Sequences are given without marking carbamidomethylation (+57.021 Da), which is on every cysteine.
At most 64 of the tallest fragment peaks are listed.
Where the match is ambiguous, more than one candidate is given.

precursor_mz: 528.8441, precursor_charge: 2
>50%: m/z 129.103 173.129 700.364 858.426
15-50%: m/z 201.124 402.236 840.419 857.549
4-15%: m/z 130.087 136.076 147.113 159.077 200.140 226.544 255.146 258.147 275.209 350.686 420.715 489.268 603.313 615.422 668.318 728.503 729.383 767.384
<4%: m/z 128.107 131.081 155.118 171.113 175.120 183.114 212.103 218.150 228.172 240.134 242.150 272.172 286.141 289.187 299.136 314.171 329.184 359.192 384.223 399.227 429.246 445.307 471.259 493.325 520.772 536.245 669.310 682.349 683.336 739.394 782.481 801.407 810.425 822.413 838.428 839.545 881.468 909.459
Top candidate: AKELGLAVKK (0.90)
Mods: none
Formula: C48H89N13O13
Calculated mass: 1055.6703 Da
Precursor mass error: +3.2 ppm
Matched intensity: 23%
Cleavages seen: 6 of 9
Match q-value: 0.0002
Taxon: Fervidobacterium pennivorans
Neutral mass: 1055.674 Da
Order not fixed by the main ion series: G5-V8
Labelled peaks: 147.113 = y1 | 275.209 = y2 | 615.422 = y6 | 728.503 = y7 | 857.549 = y8 | 493.325 = y9++ | 200.140 = b2 | 329.184 = b3 | 782.481 = b8 | 129.103 = y1-H2O | 130.087 = y1-NH3 | 839.545 = y8-H2O | 183.114 = b2-NH3
Likely co-fragmented peptide: SIGTPNSPGTK, 2+, precursor 529.78. Ions: 201.124 = b2 | 258.147 = b3 | 359.192 = b4 | 402.236 = y4 | 489.268 = y5 | 603.313 = y6 | 700.364 = y7

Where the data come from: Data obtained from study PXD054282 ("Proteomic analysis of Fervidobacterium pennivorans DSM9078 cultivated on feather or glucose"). The sample analysed here came from Fervidobacterium pennivorans DSM 9078. Recorded for this sample: strain: DSM 9078; genome: CP003260. enzyme=trypsin. The measurements were made on Orbitrap Exploris 480.